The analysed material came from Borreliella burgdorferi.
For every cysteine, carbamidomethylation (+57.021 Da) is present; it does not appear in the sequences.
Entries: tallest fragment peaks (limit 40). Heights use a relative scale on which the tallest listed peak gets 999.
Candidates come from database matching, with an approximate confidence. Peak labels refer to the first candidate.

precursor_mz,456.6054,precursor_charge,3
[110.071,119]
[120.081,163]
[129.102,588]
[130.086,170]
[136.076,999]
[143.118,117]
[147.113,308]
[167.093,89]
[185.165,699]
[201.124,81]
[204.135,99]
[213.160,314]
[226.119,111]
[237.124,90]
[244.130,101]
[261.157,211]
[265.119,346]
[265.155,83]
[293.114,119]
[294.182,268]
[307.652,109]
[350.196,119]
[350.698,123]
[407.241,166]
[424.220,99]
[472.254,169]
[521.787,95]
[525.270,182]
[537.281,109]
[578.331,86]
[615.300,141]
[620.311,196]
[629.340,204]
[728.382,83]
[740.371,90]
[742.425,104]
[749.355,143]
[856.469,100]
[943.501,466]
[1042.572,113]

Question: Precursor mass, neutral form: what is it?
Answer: The value is 1366.794 Da, the product of (m/z − 1.00728) and 3.

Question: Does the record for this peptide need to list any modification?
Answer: Yes. The peptide carries the following: phosphorylation on S4.

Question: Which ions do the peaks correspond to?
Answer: y_1+ +K (147.113), y_2+ +F (294.182), y_3++ +I (204.135), y_4++ +N (261.157), y_8+ (1042.572), y_8++ (521.787), y_9++ +L (578.331), b_2+ +LV (213.160), y_1-H2O+ (129.102), y_1-NH3+ (130.086), a_2+ (185.165), imm(F) (120.081)

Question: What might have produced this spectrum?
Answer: LVLS(+79.97)IKLNIFK (99%)

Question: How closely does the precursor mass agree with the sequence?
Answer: Error in ppm: -3.3 (calculated m/z 456.6069).

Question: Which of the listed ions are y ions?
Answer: y1, y2, y3, y4, y8 and y9.

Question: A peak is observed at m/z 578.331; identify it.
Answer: The identity of the m/z 578.331 peak is y_9++: the last 9 residues (LSIKLNIFK), charge 2+.